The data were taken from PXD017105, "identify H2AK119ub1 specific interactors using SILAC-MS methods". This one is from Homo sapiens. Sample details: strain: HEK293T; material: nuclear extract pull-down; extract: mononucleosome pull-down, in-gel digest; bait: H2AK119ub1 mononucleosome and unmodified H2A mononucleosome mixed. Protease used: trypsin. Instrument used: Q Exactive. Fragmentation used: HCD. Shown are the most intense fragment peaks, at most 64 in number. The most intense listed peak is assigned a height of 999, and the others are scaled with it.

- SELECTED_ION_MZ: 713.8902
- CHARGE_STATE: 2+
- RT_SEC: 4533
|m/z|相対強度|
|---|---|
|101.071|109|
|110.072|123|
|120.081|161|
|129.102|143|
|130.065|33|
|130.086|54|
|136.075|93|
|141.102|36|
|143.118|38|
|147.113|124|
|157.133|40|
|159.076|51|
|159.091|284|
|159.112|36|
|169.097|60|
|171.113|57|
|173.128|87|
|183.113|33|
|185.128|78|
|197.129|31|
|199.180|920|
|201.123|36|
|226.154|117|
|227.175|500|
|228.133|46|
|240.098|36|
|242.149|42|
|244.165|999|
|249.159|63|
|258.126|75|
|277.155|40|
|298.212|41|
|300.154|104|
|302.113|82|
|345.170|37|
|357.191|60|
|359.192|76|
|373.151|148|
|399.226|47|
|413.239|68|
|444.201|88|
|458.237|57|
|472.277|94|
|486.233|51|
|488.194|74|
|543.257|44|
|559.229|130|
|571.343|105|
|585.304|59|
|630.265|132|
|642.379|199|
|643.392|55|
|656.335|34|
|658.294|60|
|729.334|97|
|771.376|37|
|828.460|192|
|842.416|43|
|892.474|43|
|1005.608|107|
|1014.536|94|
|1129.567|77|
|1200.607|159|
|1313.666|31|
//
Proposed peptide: ILADWWAVLDPK (confidence 0.99)
Formula: C70H103N15O17 | Mass error: +0.1 ppm | Explained intensity: 73% | Species: Homo sapiens
Interpreted peaks:
- y1-18, 129.10
- y1-17, 130.09
- AV-28 internal, 143.12
- y1, 147.11
- LA-28 internal, 157.13
- imm(W), 159.09
- AV internal, 171.11
- LA internal, 185.13
- a2, 199.18
- y2-18, 226.15
- b2, 227.18
- y2, 244.17
- WA internal, 258.13
- b3, 298.21
- LAD internal, 300.15
- DW internal, 302.11
- WAV internal, 357.19
- y3, 359.19
- ADW internal, 373.15
- AVLD internal, 399.23
- b4, 413.24
- WWA internal, 444.20
- y4, 472.28
- LADW internal, 486.23
- DWW internal, 488.19
- ADWW internal, 559.23
- y5, 571.34
- y6, 642.38
- y7, 828.46
- y8, 1014.54
- y9, 1129.57
- y10, 1200.61